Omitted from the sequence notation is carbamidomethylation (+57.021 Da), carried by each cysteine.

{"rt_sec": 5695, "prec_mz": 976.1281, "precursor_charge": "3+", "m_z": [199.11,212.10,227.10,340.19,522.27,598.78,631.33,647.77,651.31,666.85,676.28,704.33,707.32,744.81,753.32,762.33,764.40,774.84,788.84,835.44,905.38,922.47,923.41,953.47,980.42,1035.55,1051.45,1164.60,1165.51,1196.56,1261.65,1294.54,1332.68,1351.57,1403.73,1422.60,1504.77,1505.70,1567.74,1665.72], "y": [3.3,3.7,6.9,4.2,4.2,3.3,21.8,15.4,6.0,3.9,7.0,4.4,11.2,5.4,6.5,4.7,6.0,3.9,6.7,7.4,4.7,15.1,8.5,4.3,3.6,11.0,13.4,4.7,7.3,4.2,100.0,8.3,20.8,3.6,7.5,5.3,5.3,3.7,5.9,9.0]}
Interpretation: S[+79.9663]HPLM[+15.9949]DS[+79.9663]AVPPIADEPWFTKTRVR (15%); else SHPLM[+15.9949]DSAVPPIADEPWFT[+79.9663]KT[+79.9663]RVR (5%); else S[+79.9663]HPLM[+15.9949]DSAVPPIADEPWFTKT[+79.9663]RVR (5%); else S[+79.9663]HPLM[+15.9949]DSAVPPIADEPWFT[+79.9663]KTRVR (5%)
Neutral mass: 2925.362 Da
Interpreted peaks (first sequence): no assignments

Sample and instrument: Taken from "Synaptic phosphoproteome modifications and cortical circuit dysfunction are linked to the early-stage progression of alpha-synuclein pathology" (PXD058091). organism=Mus musculus. Sample conditions: strain: C57; material: sensorimotor cortex homogenate; treatment: alpha-synuclein preformed fibrils; time: 3 months post-injection; extract: phosphopeptide enrichment (PolyMAC). Proteins were proteolysed with trypsin. The fragmentation method was HCD, and the measurements were made on Orbitrap Fusion Lumos.